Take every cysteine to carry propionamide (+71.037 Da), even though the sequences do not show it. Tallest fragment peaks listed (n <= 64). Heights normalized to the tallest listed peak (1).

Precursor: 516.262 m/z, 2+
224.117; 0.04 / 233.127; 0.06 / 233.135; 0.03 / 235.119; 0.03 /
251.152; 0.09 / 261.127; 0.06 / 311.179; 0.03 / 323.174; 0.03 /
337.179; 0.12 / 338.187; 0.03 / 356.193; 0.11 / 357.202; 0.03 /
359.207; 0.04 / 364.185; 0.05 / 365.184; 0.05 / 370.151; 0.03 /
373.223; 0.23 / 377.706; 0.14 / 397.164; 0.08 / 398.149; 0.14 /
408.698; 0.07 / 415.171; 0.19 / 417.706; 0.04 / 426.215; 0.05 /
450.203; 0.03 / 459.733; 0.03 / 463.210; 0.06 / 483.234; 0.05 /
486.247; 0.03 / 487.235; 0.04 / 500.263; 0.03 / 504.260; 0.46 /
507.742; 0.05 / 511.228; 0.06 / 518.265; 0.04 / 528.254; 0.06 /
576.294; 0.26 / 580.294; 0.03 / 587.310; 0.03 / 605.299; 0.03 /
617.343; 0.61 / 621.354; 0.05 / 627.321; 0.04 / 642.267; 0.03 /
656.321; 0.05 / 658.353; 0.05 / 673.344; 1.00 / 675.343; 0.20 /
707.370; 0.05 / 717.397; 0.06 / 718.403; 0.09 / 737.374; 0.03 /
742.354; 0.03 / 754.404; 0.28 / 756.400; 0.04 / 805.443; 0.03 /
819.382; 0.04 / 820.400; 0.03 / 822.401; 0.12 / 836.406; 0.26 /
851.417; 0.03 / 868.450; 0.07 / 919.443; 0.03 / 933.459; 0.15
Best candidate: YNHLMPTR (very high)
Modified residues: none
Elemental formula: C45H70N14O12S
Matched intensity: 44%
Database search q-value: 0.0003
Protein's organism: Homo sapiens
Residues whose order the peaks leave open: P6-R8
Labelled peaks:
224.117; 0.04 "unassigned" / 233.127; 0.06 "unassigned" / 233.135; 0.03 "unassigned" / 235.119; 0.03 "unassigned" /
251.152; 0.09 "internal HL" / 261.127; 0.06 "unassigned" / 311.179; 0.03 "unassigned" / 323.174; 0.03 "unassigned" /
337.179; 0.12 "unassigned" / 338.187; 0.03 "unassigned" / 356.193; 0.11 "y3-NH3+" / 357.202; 0.03 "unassigned" /
359.207; 0.04 "unassigned" / 364.185; 0.05 "unassigned" / 365.184; 0.05 "unassigned" / 370.151; 0.03 "unassigned" /
373.223; 0.23 "y3+" / 377.706; 0.14 "y6++" / 397.164; 0.08 "b3-H2O+" / 398.149; 0.14 "b3-NH3+" /
408.698; 0.07 "unassigned" / 415.171; 0.19 "b3+" / 417.706; 0.04 "unassigned" / 426.215; 0.05 "y7-NH3++" /
450.203; 0.03 "unassigned" / 459.733; 0.03 "unassigned" / 463.210; 0.06 "unassigned" / 483.234; 0.05 "unassigned" /
486.247; 0.03 "y4-H2O+" / 487.235; 0.04 "y4-NH3+" / 500.263; 0.03 "a4+" / 504.260; 0.46 "y4+" /
507.742; 0.05 "parent-NH3++" / 511.228; 0.06 "b4-NH3+" / 518.265; 0.04 "unassigned" / 528.254; 0.06 "b4+" /
576.294; 0.26 "unassigned" / 580.294; 0.03 "unassigned" / 587.310; 0.03 "unassigned" / 605.299; 0.03 "unassigned" /
617.343; 0.61 "y5+" / 621.354; 0.05 "unassigned" / 627.321; 0.04 "unassigned" / 642.267; 0.03 "b5-NH3+" /
656.321; 0.05 "unassigned" / 658.353; 0.05 "unassigned" / 673.344; 1.00 "unassigned" / 675.343; 0.20 "unassigned" /
707.370; 0.05 "unassigned" / 717.397; 0.06 "unassigned" / 718.403; 0.09 "unassigned" / 737.374; 0.03 "y6-NH3+" /
742.354; 0.03 "unassigned" / 754.404; 0.28 "y6+" / 756.400; 0.04 "unassigned" / 805.443; 0.03 "unassigned" /
819.382; 0.04 "unassigned" / 820.400; 0.03 "unassigned" / 822.401; 0.12 "unassigned" / 836.406; 0.26 "unassigned" /
851.417; 0.03 "y7-NH3+" / 868.450; 0.07 "y7+" / 919.443; 0.03 "unassigned" / 933.459; 0.15 "unassigned"

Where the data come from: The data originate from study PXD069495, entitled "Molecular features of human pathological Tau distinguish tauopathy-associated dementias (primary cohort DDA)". Biological source: Homo sapiens. Recorded for this sample: material: cerebral cortex; clinical group: Alzheimer disease; extract: sarkosyl-insoluble fraction. The sample was digested using trypsin. For these measurements the instrument was timsTOF Pro.